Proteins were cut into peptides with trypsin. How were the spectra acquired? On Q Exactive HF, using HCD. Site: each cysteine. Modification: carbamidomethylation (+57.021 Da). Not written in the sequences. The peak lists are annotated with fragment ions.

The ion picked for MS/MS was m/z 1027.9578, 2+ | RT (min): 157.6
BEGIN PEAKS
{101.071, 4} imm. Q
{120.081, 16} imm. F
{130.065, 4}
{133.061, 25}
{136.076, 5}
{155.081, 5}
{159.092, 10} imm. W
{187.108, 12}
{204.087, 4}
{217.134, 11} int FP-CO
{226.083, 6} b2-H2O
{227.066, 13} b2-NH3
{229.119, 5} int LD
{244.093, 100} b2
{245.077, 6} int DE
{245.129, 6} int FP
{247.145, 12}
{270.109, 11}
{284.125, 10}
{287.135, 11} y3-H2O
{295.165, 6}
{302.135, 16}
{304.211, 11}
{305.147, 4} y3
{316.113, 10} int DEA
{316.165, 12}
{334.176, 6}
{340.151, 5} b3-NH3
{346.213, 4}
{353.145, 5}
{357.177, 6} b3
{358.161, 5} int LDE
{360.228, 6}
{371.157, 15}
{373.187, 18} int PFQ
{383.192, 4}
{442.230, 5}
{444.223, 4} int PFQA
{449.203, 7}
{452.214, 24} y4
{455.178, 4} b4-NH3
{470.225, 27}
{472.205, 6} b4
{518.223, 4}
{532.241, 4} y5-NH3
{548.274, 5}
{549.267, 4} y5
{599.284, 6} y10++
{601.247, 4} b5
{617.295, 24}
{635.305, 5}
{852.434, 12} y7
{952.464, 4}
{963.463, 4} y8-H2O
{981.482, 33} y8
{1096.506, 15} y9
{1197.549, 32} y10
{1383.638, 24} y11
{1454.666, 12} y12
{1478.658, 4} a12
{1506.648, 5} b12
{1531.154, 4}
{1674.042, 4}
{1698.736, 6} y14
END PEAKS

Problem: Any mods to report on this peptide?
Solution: No.

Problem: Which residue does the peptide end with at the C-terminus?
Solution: It is serine (S).

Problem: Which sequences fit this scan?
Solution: DQLDEAWTDERFPFQAS - confident